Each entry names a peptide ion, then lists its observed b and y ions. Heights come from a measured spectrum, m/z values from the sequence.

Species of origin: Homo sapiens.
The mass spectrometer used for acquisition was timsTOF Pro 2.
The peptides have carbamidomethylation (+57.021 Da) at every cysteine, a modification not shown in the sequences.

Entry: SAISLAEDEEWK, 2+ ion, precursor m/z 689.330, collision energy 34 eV
272.16 75 b3
333.19 23 y2
359.19 80 b4
462.23 54 y3
472.28 100 b5
543.31 79 b6
706.30 71 y5
787.38 60 b8
835.35 83 y6
906.38 45 y7
1019.47 15 y8
1106.50 69 y9

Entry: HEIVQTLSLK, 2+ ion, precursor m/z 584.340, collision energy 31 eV
267.11 88 b2
479.26 86 b4
561.36 12 y5
607.32 100 b5
708.37 62 b6
788.49 75 y7
821.45 71 b7
901.57 58 y8
908.48 75 b8
1030.61 59 y9

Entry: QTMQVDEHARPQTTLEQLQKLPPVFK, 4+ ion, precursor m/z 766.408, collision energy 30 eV
294.18 45 y2
587.36 6 y5
588.28 75 b5
599.37 80 y10^2
700.44 48 y6
828.53 57 y7
868.92 23 b15^2
933.44 100 b16^2
956.59 70 y8
969.41 42 b8
1118.04 78 b19^2

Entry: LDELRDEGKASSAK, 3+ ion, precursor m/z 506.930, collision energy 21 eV
229.12 26 b2
305.18 25 y3
314.18 49 b5^2
324.69 49 y7^2
358.16 36 b3
389.21 46 y8^2
392.21 22 y4
436.21 52 b7^2
463.25 33 y5
524.77 31 y10^2
581.31 34 y11^2
591.35 23 y6
627.35 33 b5
645.84 100 y12^2
651.32 40 b12^2
686.84 41 b13^2
703.35 82 y13^2
742.37 23 b6
871.42 35 b7
892.44 18 y9
928.44 19 b8

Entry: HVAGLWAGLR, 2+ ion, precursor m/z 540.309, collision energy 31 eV
237.13 66 b2
308.17 100 b3
365.19 52 b4
478.28 50 b5
602.34 71 y5
715.42 70 y6
772.45 42 y7
792.42 81 b8
843.48 80 y8
942.55 77 y9

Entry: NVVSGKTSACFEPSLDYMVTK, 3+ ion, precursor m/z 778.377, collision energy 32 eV
214.12 100 b2
313.19 69 b3
400.22 63 b4
502.75 59 b10^2
527.27 52 y9^2
576.28 66 b11^2
640.80 61 b12^2
756.36 32 y6
844.45 46 b9
869.44 61 y7
967.46 76 y17^2
1004.48 16 b10
1010.97 61 y18^2
1043.48 69 b19^2
1053.53 59 y9
1060.51 46 y19^2
1151.55 15 b11
1280.59 43 b12
1329.64 49 y11